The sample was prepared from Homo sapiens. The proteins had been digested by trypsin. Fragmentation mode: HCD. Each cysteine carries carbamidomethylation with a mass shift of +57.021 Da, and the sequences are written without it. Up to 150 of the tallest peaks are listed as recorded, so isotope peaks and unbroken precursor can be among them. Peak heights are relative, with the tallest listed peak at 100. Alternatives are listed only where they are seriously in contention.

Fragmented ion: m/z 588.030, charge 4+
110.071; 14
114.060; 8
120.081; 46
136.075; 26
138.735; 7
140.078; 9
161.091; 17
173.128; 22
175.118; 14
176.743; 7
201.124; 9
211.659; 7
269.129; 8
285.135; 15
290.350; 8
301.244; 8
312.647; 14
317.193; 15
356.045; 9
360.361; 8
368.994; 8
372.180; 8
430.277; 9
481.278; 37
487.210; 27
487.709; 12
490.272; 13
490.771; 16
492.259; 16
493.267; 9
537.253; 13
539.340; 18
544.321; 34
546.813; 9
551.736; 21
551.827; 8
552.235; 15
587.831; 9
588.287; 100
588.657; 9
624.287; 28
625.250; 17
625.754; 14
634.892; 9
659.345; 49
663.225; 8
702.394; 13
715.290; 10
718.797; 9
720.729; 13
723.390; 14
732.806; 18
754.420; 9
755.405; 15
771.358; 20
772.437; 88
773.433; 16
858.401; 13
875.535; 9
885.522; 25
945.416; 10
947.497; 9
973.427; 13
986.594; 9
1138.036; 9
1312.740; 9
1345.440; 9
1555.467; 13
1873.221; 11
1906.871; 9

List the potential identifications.
RHADGSFSDEM(ox)NTILDNLAAR
Probability correct: 0.99
Competing matches: none in contention

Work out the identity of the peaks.
* 772.437 = y7
* 659.345 = y6
* 120.081 = imm(F)
* 544.321 = y5
* 624.287 = b6
* 487.210 = b9 2+
* 885.522 = y8
* 551.736 = b10 2+
* 771.358 = b7
* 732.806 = b13 2+
* 625.250 = b11 2+
* 317.193 = y3
* 552.235 = b10 2+ iso1
* 755.405 = y7-NH3
* 312.647 = b6 2+
* 110.071 = imm(H)
* 625.754 = b11 2+ iso1
* 175.118 = y1
* 858.401 = b8
* 973.427 = b9
* 537.253 = b5
* 487.709 = b9 2+ iso1
* 945.416 = a9
* 754.420 = y7-H2O
* 430.277 = y4
* 269.129 = b5 2+

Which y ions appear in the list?
y1, y3, y4, y5, y6, y7 and y8.

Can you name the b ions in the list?
b5, b6, b7, b8, b9, b10, b11 and b13.

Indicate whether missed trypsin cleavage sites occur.
The sequence shows 1: after R1.

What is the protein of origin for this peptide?
Pro-glucagon (GCG, P01275), residues 145 to 165.